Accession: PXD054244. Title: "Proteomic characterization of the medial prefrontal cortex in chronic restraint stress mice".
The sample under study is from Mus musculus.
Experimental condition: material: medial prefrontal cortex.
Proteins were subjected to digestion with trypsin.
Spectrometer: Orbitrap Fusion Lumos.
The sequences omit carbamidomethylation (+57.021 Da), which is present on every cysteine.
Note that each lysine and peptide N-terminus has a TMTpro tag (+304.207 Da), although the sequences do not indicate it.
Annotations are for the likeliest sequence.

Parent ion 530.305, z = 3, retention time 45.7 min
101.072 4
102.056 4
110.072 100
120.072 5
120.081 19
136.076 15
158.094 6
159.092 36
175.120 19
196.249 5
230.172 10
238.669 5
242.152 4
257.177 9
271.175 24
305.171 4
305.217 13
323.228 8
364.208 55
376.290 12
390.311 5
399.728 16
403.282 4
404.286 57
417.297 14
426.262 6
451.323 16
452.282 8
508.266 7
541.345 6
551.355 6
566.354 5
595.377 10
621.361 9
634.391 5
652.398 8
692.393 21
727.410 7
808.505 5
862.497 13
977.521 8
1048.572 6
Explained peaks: {"110.07": "immonium H", "404.29": "b1", "364.21": "b4++", "159.09": "immonium W", "271.18": "b2++", "692.39": "y5", "175.12": "y1", "120.08": "immonium F", "399.73": "b5++", "305.22": "cleaved tag", "862.50": "y7", "376.29": "a1", "621.36": "y4", "977.52": "y8", "727.41": "b4", "508.27": "y3", "541.35": "b2", "158.09": "y1-NH3", "1048.57": "y9", "242.15": "internal AVA"}
First choice: VHADAVALWFR
Match probability: 0.99
Intensity explained: 73%; Bonds covered: 9 of 10; Taxon: Mus musculus